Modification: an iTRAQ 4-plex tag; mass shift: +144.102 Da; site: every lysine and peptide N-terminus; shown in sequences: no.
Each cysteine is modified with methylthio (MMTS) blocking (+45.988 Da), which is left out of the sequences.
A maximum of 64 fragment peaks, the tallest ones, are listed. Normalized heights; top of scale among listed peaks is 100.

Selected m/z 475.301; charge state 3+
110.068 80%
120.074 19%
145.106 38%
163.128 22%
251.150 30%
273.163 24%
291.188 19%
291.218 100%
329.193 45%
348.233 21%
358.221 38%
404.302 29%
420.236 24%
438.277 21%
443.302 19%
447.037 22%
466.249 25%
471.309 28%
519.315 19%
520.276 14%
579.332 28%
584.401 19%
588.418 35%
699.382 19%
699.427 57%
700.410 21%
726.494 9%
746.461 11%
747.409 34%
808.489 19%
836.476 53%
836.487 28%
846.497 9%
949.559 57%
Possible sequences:
  VNLLDHIAIK (0.99)
Modified residues: only the fixed ones | Calculated mass: 1422.8802 Da | Share of listed intensity explained: 45% | Bond coverage: 7 of 9 | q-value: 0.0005 | Precursor neutral mass: 1422.881 Da | Order not shown by the fragments: V1-N2, L4-D5
Assigned peaks: 251.150: int. HI, 291.218: y_1, 358.221: b_2, 404.302: y_2, 443.302: a_3, 471.309: b_3, 588.418: y_4, 699.427: b_5, 808.489: a_6, 836.476: b_6, 949.559: b_7

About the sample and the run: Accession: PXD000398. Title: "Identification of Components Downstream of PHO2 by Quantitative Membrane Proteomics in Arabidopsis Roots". The sample comes from Arabidopsis thaliana. Experimental condition: material: root; fraction: SCX fraction 48. Enzymatic digestion was performed using trypsin. Acquired on TripleTOF 5600.